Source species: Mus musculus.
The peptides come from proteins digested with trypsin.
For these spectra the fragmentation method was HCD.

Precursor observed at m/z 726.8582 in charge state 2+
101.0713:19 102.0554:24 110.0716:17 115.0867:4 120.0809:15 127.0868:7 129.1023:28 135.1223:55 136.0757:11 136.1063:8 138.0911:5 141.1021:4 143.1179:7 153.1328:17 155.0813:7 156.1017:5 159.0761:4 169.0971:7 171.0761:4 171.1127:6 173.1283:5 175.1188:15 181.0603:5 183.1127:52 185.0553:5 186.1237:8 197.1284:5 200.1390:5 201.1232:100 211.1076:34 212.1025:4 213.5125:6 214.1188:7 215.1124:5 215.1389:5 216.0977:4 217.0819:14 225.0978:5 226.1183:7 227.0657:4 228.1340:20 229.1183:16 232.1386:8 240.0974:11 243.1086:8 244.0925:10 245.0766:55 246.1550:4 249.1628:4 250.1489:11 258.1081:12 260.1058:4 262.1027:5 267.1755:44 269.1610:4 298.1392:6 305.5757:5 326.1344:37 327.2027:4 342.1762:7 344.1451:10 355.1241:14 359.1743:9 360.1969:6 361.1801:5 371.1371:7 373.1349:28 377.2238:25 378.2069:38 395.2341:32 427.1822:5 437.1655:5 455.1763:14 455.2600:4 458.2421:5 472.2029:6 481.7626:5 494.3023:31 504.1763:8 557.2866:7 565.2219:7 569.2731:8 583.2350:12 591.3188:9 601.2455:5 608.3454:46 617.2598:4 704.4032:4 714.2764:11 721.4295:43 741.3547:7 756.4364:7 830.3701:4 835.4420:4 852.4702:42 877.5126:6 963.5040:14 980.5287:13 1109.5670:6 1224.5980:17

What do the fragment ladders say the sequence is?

The precursor has m/z 726.8582 and charge 2+, which gives a neutral mass of 1451.702 Da.

y ladder from the C-terminus, baseline water + proton = 19.018:
y1 153.1328: +134.1150 = K(+6.02)
y2 267.1755: +114.0427 = N
y3 395.2341: +128.0586 = Q
y4 494.3023: +99.0682 = V
y5 608.3454: +114.0431 = N
y6 721.4295: +113.0841 = L/I
y7 852.4702: +131.0407 = M
y8 980.5287: +128.0585 = Q
y9 1109.5670: +129.0383 = E
y10 1224.5980: +115.0310 = D
End of the y ladder to MH+: 228.11 = a gap that fits D + L/I, or E + V, or M + P (order open)

b series, read from the N-terminus, starting from a proton (1.007):
b2 229.1183: +228.1110 = a gap that fits D + L/I, or E + V, or M + P (order open)
b3 344.1451: +115.0268 = D
b5 601.2455: +257.1004 = a gap that fits A + W, or C(+57.02) + P, or E + Q (order open)

Sequence with mass gaps: (228.1110 Da)DEQMLNVQNK[+6.0201]. Read L as L or I.

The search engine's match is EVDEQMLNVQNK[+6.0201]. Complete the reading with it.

- EV: calculated 228.111, observed 228.1110
The whole peptide comes to 1451.702 Da, against 1451.702 measured.

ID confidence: 0.99
Fragment assignments:
| m/z | ion |
|---|---|
| 153.1328 | y1 +K[+6.0201] |
| 267.1755 | y2 +N |
| 395.2341 | y3 +Q |
| 494.3023 | y4 +V |
| 608.3454 | y5 +N |
| 721.4295 | y6 +L |
| 852.4702 | y7 +M |
| 980.5287 | y8 +Q |
| 1109.5670 | y9 +E |
| 1224.5980 | y10 +D |
| 229.1183 | b2 +EV |
| 344.1451 | b3 +D |
| 601.2455 | b5 +EQ |
| 135.1223 | y1-H2O |
| 136.1063 | y1-NH3 |
| 249.1628 | y2-H2O |
| 250.1489 | y2-NH3 |
| 377.2238 | y3-H2O |
| 378.2069 | y3-NH3 |
| 591.3188 | y5-NH3 |
| 704.4032 | y6-NH3 |
| 835.4420 | y7-NH3 |
| 963.5040 | y8-NH3 |
| 211.1076 | b2-H2O |
| 326.1344 | b3-H2O |
| 455.1763 | b4-H2O |
| 583.2350 | b5-H2O |
| 714.2764 | b6-H2O |
| 102.0554 | a1 |
| 201.1232 | a2 |
| 186.1237 | int NV-CO |
| 200.1390 | int LN-CO |
| 214.1188 | int NV |
| 215.1124 | int QN-CO |
| 217.0819 | int DE-CO |
| 227.0657 | int DE-H2O |
| 228.1340 | int LN |
| 240.0974 | int EQ-H2O |
| 243.1086 | int QN |
| 245.0766 | int DE |
| 258.1081 | int EQ |
| 260.1058 | int QM |
| 327.2027 | int LNV |
| 342.1762 | int NVQ |
| 355.1241 | int DEQ-H2O |
| 359.1743 | int MLN |
| 373.1349 | int DEQ |
| 455.2600 | int LNVQ |
| 458.2421 | int MLNV |
| 472.2029 | int VDEQ |
| 504.1763 | int DEQM |
| 101.0713 | imm(Q) |